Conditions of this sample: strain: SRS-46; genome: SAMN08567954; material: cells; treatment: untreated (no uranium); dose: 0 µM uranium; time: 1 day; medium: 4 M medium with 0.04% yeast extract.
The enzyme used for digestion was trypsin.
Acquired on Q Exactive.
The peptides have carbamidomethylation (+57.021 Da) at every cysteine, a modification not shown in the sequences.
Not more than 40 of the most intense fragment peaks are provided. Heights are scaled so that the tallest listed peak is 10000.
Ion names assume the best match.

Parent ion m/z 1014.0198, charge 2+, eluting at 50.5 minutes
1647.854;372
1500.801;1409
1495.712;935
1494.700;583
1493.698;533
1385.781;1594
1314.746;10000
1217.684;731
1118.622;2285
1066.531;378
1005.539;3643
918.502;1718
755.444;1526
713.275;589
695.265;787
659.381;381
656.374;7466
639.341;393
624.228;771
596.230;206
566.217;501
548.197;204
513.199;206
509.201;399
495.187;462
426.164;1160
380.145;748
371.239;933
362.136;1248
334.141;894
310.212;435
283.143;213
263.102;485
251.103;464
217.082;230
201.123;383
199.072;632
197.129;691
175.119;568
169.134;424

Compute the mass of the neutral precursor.
2026.025 Da. Working: subtract the proton mass 1.00728 from the m/z, then multiply by 2.

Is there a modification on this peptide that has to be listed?
None.

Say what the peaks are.
y1 = 175.119; y3 = 371.239; y6 = 656.374; y7 = 755.444; y8 = 918.502; y9 = 1005.539; y10 = 1118.622; y11 = 1217.684; y12 = 1314.746; y13 = 1385.781; y14 = 1500.801; y15 = 1647.854; b2 = 217.082; b3 = 380.145; b6 = 713.275; y6-NH3 = 639.341; b2-H2O = 199.072; b3-H2O = 362.136; b4-H2O = 509.201; b5-H2O = 624.228; b6-H2O = 695.265; PV-CO internal = 169.134; PV internal = 197.129; LS internal = 201.123; SY internal = 251.103; FD internal = 263.102; PVL internal = 310.212; FDA internal = 334.141; YFD internal = 426.164; SYFD internal = 513.199; PVLSYV internal = 659.381

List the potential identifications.
ESYFDAPVLSYVPSTPVR - 0.99

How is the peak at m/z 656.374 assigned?
Identity of m/z 656.374: y6 - the last 6 residues (PSTPVR), charge 1+.

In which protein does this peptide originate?
Iron-containing redox enzyme family protein (WJ35_21700, A0A1B4LKG4, Burkholderia ubonensis), residues 143 to 160.

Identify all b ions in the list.
b2, b3 and b6.

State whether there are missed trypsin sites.
Count: 0.